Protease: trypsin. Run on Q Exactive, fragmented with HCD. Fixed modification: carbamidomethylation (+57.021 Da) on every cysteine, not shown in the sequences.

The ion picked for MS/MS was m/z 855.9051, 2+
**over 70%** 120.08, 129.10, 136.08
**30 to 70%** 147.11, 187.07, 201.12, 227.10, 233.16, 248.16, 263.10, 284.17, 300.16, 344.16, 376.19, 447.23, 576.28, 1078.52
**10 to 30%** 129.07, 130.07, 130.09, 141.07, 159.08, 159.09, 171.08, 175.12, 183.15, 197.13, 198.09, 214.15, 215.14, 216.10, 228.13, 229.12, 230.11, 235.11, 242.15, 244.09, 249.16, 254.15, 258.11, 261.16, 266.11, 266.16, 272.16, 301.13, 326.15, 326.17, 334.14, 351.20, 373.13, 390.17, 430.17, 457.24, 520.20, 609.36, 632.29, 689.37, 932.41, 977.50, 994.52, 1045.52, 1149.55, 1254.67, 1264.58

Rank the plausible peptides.
ADIFDAPEYIEYHK
Reliability: almost certain, 99%
Runners-up: none

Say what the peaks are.
imm(F) 120.08; y1-H2O 129.10; y1-NH3 130.09; imm(Y) 136.08; y1 147.11; a2 159.08; b2 187.07; y2-H2O 266.16; a3 272.16; y2 284.17; b3 300.16; int(FDA) 334.14; int(DIF) 376.19; int(PEY) 390.17; int(EYH) 430.17; y3 447.23; y4 576.28; int(PEYIE) 632.29; y5 689.37; y8 1078.52; y9 1149.55; b11 1264.58

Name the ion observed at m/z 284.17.
m/z 284.17 is y2: the last 2 residues (HK), charge 1+.

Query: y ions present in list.
y1, y2, y3, y4, y5, y8 and y9.

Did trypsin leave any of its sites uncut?
No.